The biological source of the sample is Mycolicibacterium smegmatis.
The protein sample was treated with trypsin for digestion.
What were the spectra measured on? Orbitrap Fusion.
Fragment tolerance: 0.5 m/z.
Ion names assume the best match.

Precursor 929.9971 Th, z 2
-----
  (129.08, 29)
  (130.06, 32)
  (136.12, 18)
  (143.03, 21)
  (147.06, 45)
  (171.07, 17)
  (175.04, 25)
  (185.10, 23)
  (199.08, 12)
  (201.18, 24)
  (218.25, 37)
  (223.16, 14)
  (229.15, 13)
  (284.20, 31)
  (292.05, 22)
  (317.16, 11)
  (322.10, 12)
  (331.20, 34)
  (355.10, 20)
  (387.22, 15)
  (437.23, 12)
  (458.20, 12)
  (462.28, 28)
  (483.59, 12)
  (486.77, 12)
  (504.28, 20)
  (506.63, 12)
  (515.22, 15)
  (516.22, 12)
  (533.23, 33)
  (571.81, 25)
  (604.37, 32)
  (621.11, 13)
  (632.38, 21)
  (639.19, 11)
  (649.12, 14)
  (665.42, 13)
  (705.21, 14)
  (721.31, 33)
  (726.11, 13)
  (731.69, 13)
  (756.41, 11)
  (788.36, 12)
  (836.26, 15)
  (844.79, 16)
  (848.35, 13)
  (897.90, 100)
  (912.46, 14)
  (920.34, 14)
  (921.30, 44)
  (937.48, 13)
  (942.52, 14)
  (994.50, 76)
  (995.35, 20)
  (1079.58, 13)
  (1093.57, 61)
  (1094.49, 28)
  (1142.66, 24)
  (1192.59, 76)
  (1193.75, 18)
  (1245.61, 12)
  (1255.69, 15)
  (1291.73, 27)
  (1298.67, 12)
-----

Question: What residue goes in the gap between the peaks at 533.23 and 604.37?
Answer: It works out to 71.14, which fits alanine (A) (residue mass 71.04).

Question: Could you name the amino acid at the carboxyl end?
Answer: It is lysine (K).

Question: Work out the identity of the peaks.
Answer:
147.06 → y1 +K
218.25 → y2 +A
331.20 → y3 +L
533.23 → y5 +SD
604.37 → y6 +A
788.36 → y8 +AL
171.07 → b2 +GL
284.20 → b3 +I
355.10 → b4 +A
942.52 → b9
1142.66 → b11 +EA
1255.69 → b12 +L
129.08 → y1-18
130.06 → y1-17
201.18 → y2-17
515.22 → y5-18
143.03 → a2
921.30 → prec-18^2

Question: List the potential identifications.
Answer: GLIAQSTDREALASDLAK (confidence 99%)